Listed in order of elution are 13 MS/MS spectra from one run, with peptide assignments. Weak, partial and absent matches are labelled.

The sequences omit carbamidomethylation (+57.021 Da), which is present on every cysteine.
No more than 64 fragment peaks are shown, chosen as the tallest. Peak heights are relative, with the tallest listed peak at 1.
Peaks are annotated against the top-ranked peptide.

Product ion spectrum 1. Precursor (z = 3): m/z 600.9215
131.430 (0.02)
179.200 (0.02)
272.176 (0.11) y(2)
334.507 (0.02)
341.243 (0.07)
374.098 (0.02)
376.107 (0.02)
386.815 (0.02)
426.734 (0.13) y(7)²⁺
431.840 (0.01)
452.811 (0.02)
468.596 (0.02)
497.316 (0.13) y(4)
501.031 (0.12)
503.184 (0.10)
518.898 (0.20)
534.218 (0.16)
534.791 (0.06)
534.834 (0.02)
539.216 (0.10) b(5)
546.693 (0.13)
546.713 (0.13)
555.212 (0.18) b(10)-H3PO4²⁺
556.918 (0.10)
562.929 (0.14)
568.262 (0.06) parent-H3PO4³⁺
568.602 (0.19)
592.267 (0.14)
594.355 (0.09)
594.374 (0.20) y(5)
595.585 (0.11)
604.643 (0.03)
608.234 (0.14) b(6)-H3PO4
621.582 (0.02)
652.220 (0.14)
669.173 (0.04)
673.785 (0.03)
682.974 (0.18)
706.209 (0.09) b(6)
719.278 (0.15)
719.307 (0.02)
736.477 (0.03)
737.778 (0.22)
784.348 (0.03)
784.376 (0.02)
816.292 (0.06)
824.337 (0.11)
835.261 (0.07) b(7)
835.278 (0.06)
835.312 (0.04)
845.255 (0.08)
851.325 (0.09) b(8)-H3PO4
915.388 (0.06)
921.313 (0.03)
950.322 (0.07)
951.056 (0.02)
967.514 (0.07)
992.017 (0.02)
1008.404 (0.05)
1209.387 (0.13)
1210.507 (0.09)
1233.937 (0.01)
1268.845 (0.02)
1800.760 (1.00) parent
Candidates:
  HQASDS(+79.97)ENEEPPKPR (fairly confident, 90%)
  HQAS(+79.97)DSENEEPPKPR (doubtful, 10%)
The fragments leave the site open.

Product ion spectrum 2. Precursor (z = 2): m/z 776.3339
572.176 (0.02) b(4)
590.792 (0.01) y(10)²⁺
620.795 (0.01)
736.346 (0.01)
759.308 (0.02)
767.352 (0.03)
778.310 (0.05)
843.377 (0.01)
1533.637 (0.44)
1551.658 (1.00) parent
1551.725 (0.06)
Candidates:
  QY(+79.97)AENYTRPSSR (tentative, 60%)
  another sequence or form (tentative, 40%)

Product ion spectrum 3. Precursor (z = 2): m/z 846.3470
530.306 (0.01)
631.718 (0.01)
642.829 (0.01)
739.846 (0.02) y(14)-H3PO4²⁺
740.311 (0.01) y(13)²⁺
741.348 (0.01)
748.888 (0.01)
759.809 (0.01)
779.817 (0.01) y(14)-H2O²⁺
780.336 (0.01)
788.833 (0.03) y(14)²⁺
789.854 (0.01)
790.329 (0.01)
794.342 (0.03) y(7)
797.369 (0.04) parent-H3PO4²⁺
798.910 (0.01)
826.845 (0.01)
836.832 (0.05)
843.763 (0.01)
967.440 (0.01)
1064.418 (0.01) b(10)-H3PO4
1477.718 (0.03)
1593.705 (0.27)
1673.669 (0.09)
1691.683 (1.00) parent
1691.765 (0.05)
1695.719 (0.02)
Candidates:
  DPAGAY(+79.97)RSPS(+79.97)PQGTK (tentative, 40%)
  DPAGAYRS(+79.97)PS(+79.97)PQGTK (tentative, 40%)
  another sequence or form (doubtful, 20%)
The fragments leave the site open.

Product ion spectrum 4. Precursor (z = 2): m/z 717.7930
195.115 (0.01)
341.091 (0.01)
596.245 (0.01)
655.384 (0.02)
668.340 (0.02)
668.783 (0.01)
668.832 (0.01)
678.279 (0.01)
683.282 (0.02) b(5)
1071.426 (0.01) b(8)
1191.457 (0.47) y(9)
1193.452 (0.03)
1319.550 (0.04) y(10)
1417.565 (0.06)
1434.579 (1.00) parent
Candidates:
  DKPY(+79.97)VCDICGK (fairly confident, 90%)

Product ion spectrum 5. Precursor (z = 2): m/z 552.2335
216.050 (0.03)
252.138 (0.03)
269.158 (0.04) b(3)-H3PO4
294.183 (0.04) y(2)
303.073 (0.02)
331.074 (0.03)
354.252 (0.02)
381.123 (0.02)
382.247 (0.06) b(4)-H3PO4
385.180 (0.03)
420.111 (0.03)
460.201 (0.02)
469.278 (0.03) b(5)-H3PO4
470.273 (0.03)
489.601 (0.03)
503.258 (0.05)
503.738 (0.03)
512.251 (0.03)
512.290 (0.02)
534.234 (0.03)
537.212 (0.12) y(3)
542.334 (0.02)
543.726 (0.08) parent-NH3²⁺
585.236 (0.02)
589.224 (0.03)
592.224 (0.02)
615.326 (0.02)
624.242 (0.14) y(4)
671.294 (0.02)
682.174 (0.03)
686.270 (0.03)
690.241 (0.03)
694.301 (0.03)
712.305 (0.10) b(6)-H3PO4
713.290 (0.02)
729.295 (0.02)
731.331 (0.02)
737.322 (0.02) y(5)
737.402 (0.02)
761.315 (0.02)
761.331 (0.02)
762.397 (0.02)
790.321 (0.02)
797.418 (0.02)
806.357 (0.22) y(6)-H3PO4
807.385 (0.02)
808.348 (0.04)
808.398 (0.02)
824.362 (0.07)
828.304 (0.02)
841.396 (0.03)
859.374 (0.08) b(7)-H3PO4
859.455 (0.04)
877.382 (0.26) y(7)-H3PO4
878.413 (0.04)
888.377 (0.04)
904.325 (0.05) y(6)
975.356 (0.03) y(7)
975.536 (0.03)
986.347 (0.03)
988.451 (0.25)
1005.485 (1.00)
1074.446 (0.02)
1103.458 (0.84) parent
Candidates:
  KAS(+79.97)ISY(+79.97)FK (confident, 99%)

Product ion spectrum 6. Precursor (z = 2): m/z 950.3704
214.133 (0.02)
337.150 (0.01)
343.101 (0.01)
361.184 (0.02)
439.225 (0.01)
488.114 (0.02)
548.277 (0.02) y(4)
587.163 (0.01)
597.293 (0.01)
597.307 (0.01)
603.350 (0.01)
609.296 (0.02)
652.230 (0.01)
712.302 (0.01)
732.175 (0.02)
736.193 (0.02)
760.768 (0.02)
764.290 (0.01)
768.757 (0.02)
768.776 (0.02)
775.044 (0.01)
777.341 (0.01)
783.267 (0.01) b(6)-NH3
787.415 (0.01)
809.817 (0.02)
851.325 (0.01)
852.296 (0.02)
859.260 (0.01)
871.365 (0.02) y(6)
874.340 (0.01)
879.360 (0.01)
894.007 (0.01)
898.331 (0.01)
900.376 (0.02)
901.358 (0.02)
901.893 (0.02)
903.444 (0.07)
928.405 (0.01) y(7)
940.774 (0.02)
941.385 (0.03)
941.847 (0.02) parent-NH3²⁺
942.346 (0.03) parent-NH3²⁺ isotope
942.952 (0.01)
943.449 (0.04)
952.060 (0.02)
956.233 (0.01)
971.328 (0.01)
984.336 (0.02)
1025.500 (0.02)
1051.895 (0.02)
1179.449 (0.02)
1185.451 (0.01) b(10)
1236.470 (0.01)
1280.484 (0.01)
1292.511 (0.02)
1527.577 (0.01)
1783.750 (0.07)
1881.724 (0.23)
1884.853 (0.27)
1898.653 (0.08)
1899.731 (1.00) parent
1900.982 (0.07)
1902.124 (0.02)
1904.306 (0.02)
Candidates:
  EY(+79.97)AENIGDGRS(+79.97)PEFR (fairly confident, 90%)

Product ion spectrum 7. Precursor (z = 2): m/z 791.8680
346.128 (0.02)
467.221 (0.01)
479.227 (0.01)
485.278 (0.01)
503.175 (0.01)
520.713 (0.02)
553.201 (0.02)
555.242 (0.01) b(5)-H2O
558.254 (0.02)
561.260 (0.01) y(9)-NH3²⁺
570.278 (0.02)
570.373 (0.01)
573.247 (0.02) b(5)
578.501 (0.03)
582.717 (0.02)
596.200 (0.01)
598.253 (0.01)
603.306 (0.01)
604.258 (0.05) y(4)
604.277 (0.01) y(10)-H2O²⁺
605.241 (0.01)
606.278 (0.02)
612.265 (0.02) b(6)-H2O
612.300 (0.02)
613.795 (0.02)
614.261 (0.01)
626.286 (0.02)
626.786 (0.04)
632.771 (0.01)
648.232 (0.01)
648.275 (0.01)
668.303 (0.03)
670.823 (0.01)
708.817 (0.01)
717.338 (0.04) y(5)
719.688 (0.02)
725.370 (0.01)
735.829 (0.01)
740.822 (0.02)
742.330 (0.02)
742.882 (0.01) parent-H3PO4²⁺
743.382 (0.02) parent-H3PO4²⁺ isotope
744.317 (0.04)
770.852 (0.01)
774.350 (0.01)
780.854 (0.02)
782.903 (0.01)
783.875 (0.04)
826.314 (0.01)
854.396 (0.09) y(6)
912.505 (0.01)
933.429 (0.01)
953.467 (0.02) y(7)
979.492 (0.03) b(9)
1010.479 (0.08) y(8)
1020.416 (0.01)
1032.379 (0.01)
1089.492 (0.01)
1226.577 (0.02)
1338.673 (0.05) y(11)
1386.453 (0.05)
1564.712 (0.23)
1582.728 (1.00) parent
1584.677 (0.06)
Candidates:
  EDISQGVHISVY(+79.97)R (leaning, 70%)
  EDISQGVHIS(+79.97)VYR (doubtful, 25%)
The fragments leave the site open.

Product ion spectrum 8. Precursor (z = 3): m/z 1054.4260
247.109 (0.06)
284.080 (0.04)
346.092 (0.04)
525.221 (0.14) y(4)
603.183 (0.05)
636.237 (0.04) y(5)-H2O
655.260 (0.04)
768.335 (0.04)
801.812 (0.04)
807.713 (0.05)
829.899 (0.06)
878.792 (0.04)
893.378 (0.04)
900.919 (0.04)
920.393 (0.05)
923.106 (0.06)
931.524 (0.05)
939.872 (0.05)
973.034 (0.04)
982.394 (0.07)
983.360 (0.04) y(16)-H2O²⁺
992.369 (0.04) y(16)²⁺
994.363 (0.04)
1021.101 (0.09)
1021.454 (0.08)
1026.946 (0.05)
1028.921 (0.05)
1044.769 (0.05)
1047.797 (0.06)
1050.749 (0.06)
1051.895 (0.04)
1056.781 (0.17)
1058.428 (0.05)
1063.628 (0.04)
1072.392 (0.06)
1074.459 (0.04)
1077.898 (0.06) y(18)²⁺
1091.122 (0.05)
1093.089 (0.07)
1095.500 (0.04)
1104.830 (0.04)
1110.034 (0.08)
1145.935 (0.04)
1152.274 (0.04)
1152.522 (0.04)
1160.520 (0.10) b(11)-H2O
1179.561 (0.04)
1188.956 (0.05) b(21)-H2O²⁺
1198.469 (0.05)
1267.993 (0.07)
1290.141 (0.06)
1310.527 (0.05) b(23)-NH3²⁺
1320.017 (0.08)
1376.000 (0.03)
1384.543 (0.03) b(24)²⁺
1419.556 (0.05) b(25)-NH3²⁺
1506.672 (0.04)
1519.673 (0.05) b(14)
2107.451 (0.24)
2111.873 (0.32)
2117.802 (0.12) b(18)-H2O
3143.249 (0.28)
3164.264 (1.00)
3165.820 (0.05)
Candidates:
  EPVTSNLHEGNPEDDY(+79.97)EETSALEMSCK (tentative, 45%)
  EPVTSNLHEGNPEDDYEETS(+79.97)ALEMSCK (doubtful, 10%)
  EPVTSNLHEGNPEDDYEET(+79.97)SALEMSCK (doubtful, 5%)
  another sequence or form (tentative, 40%)
The fragments leave the site open.

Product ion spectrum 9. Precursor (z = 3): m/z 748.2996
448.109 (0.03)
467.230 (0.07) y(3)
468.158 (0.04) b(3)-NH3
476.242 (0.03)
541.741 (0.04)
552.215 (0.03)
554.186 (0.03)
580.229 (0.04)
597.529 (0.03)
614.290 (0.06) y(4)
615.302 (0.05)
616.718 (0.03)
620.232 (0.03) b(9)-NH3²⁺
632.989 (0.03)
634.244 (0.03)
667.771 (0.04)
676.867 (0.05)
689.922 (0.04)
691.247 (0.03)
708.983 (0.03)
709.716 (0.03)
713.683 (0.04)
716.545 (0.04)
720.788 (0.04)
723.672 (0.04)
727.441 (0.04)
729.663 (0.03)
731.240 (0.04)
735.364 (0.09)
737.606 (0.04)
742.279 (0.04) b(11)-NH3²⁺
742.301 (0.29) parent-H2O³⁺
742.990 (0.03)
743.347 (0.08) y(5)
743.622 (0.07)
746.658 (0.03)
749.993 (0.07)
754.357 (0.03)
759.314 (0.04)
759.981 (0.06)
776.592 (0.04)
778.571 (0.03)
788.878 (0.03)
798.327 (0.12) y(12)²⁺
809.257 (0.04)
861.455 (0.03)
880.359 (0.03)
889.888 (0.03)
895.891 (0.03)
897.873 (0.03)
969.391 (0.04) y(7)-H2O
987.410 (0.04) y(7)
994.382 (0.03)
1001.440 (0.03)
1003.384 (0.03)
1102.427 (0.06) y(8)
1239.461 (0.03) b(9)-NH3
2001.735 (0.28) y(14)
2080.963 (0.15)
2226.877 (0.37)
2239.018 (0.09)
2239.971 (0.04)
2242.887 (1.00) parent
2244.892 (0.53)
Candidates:
  QIY(+79.97)YSDKYDDEEFEYR (leaning, 70%)
  QIYY(+79.97)SDKYDDEEFEYR (doubtful, 20%)
The fragments leave the site open.

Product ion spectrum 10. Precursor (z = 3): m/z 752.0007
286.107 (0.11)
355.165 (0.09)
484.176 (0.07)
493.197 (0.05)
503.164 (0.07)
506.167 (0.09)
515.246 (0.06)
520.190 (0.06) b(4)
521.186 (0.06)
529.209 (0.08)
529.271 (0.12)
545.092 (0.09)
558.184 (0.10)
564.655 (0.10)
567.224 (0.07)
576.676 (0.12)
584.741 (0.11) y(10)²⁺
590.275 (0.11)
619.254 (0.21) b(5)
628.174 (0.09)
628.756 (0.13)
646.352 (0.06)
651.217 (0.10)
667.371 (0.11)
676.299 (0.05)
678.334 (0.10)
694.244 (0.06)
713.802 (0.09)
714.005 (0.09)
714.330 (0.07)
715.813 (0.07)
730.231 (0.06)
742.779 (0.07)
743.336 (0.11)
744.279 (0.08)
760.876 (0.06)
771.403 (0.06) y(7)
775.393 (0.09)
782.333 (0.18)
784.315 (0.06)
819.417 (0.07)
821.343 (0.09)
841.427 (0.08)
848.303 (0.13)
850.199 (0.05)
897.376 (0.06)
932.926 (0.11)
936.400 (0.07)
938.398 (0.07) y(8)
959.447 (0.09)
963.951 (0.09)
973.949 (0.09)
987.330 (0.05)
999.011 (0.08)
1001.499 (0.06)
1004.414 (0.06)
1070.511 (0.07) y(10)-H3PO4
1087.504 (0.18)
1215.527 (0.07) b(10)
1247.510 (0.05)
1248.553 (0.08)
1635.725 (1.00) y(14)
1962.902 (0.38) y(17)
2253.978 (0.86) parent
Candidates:
  CMVEVPQELETS(+79.97)TGHSLEK (leaning, 75%)
  CMVEVPQELETSTGHS(+79.97)LEK (doubtful, 10%)
  another sequence or form (doubtful, 15%)
The fragments leave the site open.

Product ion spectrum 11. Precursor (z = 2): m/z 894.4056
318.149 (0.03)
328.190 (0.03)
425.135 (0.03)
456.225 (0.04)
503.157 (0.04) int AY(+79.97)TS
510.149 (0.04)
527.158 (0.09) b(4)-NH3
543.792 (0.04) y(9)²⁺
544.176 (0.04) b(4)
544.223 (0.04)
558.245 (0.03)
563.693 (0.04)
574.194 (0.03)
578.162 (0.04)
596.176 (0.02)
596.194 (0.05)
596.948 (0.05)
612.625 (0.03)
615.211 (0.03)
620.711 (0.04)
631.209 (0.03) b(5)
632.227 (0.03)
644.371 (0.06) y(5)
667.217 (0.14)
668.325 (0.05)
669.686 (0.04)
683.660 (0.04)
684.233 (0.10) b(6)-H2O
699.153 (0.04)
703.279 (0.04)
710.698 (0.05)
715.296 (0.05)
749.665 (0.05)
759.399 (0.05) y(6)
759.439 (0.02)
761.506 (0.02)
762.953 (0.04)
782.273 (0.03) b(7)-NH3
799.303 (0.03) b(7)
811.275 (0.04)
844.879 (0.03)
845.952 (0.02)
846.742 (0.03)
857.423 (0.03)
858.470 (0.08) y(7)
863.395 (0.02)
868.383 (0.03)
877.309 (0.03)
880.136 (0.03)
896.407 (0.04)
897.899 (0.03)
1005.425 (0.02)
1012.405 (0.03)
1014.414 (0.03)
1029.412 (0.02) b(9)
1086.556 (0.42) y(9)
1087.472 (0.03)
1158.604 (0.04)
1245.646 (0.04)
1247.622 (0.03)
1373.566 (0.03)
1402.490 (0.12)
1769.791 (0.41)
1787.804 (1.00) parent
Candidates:
  QAY(+79.97)TSAPMVDNELLR (fairly confident, 95%)

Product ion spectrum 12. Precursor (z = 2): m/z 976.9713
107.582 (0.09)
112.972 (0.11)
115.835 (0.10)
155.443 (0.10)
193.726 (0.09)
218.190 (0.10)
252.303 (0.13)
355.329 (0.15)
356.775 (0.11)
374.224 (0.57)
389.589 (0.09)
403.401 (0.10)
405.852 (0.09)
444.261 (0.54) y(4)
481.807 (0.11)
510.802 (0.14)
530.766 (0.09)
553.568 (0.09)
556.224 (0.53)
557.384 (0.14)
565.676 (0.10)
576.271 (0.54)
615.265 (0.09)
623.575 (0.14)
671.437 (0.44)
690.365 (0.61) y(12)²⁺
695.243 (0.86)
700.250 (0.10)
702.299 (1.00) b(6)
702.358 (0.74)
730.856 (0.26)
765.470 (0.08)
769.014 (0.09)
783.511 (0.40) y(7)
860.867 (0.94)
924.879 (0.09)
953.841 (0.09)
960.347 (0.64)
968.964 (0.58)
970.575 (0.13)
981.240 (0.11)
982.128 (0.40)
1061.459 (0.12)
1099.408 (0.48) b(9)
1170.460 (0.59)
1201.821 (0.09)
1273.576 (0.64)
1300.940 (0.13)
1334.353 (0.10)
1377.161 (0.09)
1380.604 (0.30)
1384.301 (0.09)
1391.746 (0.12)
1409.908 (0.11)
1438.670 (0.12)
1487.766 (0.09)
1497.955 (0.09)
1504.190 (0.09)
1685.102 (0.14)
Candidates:
  IEESDQGPY(+79.97)AIILAPTR (fairly confident, 85%)
  another sequence or form (doubtful, 15%)

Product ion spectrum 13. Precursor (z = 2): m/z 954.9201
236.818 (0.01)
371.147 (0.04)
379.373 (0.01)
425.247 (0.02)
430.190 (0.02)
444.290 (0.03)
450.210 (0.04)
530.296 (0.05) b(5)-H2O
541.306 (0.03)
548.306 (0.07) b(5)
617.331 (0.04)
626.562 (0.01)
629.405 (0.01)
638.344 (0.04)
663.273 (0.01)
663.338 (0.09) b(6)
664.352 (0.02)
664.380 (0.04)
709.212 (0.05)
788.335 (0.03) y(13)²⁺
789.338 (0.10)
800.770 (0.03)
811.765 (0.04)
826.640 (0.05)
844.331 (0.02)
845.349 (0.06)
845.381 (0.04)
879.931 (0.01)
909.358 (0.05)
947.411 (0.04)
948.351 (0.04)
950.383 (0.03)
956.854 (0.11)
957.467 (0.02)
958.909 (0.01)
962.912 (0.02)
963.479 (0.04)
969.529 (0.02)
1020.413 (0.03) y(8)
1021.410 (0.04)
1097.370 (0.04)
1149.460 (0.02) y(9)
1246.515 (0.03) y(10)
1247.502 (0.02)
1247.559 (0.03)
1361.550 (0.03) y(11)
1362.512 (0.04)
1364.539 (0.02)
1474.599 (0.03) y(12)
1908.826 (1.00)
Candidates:
  YGLTLDPEADSEY(+79.97)LSR (leaning, 80%)
  YGLTLDPEADSEYLS(+79.97)R (doubtful, 5%)
  another sequence or form (doubtful, 15%)
The fragments leave the site open.

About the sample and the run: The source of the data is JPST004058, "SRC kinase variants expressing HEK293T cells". Sample from Homo sapiens. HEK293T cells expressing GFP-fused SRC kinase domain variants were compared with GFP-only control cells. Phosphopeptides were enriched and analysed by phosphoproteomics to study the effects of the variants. Lysate digested with EasyPep Mini kit; phosphopeptides enriched with High-Select TiO2 kit; LC-MS/MS. Experimental condition: strain: HEK293T; material: cell lysate; extract: TiO2 phosphopeptide enrichment. Peptides were generated by digestion with trypsin.